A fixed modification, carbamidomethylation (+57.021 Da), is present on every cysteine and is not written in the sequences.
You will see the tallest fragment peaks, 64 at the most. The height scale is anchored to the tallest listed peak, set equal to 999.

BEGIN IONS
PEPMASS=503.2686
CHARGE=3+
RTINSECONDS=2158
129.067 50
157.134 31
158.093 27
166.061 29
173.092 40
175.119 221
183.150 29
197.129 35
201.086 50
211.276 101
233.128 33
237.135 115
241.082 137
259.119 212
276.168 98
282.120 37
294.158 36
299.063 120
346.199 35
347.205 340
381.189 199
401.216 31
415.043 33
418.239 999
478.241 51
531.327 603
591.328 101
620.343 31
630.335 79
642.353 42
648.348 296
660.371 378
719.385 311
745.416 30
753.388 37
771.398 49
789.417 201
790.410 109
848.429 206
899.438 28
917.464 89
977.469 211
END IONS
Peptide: VHGSPLGAEEIAATR
Chance of being right: 0.98
Modified residues: none | Elemental formula: C64H106N20O22 | Calculated mass: 1506.7791 Da | Precursor mass error: +3.3 ppm | Explained intensity: 82% | Cleavages seen: 13 of 14 | Source protein: Transketolase (tkt, Q57BF3) | Position in protein: 259-273 | Species: Brucella abortus | Observed mass: 1506.784 Da
Interpreted peaks: [(175.119, "y1+"), (276.168, "y2+"), (347.205, "y3+"), (418.239, "y4+"), (531.327, "y5+"), (660.371, "y6+"), (789.417, "y7+"), (917.464, "y9+"), (237.135, "b2+"), (294.158, "b3+"), (381.189, "b4+"), (478.241, "b5+"), (591.328, "b6+"), (648.348, "b7+"), (719.385, "b8+"), (848.429, "b9+"), (977.469, "b10+"), (158.093, "y1-NH3+"), (401.216, "y4-NH3+"), (642.353, "y6-H2O+"), (771.398, "y7-H2O+"), (630.335, "b7-H2O+"), (129.067, "internal GA"), (173.092, "internal AT"), (201.086, "internal AE"), (282.120, "internal HGS")]

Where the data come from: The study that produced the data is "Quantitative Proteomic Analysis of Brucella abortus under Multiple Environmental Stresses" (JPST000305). Sample: Brucella abortus. Recorded for this sample: strain: 104-M; material: cells. Digestion protease: trypsin. Measurements were performed with Q Exactive as the instrument.